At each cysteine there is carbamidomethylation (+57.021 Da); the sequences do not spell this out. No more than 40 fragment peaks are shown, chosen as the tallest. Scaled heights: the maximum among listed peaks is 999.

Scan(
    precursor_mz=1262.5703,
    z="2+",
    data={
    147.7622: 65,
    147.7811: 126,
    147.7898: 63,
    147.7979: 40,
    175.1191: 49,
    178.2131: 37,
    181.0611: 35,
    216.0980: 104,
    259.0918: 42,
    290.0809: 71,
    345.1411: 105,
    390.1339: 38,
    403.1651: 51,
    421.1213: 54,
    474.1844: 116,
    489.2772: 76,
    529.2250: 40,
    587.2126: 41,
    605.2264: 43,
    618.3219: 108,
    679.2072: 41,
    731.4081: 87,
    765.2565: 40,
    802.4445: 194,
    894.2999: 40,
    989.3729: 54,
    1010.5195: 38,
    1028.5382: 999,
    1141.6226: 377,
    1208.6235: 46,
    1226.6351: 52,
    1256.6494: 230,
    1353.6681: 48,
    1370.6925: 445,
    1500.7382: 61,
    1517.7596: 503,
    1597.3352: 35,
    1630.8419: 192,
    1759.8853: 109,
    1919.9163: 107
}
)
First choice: SQEEMCELFNDLPEALENTVR
Probability: 99%
Mass error: +0.1 ppm; Measured neutral mass: 2523.126 Da; Residues whose order the peaks leave open: S1-Q2, P13-E14, N18-V20
Peak labels: 1028.5382 -> y9, 1517.7596 -> y13, 1370.6925 -> y12, 1141.6226 -> y10, 1256.6494 -> y11, 802.4445 -> y7, 1630.8419 -> y14, 474.1844 -> b4, 1759.8853 -> y15, 618.3219 -> y5, 1919.9163 -> y16, 345.1411 -> b3, 216.0980 -> b2, 731.4081 -> y6, 489.2772 -> y4, 290.0809 -> int(CE), 1500.7382 -> y13-NH3, 989.3729 -> b8-H2O, 421.1213 -> int(EMC), 403.1651 -> int(CEL), 175.1191 -> y1, 1353.6681 -> y12-NH3, 605.2264 -> b5, 259.0918 -> int(EE), 587.2126 -> b5-H2O, 765.2565 -> b6, 894.2999 -> b7, 390.1339 -> int(EEM), 1010.5195 -> y9-H2O

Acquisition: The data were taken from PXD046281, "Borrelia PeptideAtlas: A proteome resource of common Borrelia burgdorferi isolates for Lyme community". The sample was obtained from Borreliella burgdorferi. Sample details: run type: fraction series; strain: B31-5A4; extract: total proteome, high pH reversed-phase fractionation; fraction: fraction 13.